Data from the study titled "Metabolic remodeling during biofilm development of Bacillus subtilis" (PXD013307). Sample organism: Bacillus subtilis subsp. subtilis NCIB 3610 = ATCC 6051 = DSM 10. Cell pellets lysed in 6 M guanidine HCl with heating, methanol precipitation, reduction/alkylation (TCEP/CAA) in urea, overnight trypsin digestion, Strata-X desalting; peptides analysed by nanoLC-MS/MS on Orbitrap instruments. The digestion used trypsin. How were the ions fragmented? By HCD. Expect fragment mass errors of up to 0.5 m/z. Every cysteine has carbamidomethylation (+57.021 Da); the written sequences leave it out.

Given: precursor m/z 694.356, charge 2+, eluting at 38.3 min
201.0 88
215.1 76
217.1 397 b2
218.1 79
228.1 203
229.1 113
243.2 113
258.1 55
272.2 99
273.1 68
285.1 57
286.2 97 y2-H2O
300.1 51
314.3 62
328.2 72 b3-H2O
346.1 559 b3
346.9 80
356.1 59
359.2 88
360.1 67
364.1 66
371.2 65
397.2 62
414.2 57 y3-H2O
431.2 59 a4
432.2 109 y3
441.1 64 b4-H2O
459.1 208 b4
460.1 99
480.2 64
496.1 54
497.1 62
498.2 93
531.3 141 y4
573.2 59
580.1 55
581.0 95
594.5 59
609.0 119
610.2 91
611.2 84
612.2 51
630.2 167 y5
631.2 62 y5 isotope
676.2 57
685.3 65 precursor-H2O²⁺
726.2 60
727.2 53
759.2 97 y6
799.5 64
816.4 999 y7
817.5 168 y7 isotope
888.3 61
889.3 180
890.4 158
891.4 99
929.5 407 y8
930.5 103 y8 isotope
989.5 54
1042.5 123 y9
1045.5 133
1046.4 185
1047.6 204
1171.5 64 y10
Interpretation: SEELIGEVVQER 99%
Chemical formula: C58H98N16O23; Calculated monoisotopic mass: 1386.6991 Da; Organism: Bacillus subtilis; Neutral mass: 1386.697 Da; Residues whose order the peaks leave open: S1-E2, Q10-R12